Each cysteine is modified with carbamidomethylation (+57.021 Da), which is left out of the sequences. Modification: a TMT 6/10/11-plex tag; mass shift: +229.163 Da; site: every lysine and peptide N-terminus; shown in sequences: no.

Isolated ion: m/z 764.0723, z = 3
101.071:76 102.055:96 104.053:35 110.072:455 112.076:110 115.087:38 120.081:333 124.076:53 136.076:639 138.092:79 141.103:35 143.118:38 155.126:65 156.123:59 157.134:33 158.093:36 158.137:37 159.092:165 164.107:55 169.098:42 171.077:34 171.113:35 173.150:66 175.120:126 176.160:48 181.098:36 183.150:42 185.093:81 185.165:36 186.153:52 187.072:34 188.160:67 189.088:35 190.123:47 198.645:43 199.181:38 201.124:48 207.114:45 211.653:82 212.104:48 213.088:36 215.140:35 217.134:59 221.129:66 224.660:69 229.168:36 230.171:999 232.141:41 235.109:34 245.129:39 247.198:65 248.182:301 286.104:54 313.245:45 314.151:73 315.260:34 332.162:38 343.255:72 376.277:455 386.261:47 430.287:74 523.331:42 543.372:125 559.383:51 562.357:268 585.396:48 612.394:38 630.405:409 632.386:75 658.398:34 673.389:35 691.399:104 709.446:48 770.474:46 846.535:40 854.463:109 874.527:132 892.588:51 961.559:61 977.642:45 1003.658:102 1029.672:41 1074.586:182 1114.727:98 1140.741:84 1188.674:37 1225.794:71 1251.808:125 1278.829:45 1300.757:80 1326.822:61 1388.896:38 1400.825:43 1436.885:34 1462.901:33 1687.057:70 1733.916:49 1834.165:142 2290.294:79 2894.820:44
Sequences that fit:
1. ISLSPFSTTDSAYEWK	99%
Formula: C100[13C]8H162N20[15N]2O32
Monoisotopic mass: 2289.1935 Da
Precursor mass error: +0.7 ppm
Explained intensity: 46%
Bonds covered: 10 of 15
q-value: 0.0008
Neutral mass: 2289.195 Da
Matched peaks:
102.055 → imm(E)
120.081 → imm(F)
136.076 → imm(Y)
159.092 → imm(W)
230.171 → whole tag
314.151 → SPF-H2O internal
315.260 → a1
332.162 → SPF internal
343.255 → b1
376.277 → y1
430.287 → b2
543.372 → b3
562.357 → y2
612.394 → b4-H2O
630.405 → b4
673.389 → y3-H2O
691.399 → y3
709.446 → b5-H2O
846.535 → a6
854.463 → y4
874.527 → b6
961.559 → b7

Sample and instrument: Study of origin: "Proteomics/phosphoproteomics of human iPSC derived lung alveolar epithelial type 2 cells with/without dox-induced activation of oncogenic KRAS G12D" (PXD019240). The sample analysed here came from Homo sapiens. Recorded for this sample: strain: iPSC line with NKX2-1 GFP and SFTPC tdTomato reporters; material: iPSC-derived alveolar epithelial type 2 cells; genotype: doxycycline-inducible KRAS G12D in AAVS1; extract: whole proteome; tmt mix: doxycycline vs vehicle. Digest: trypsin. The data come from Q Exactive HF-X. Peaks come from MaxQuant's processed lists, in which most multiply charged fragments are given as 1+.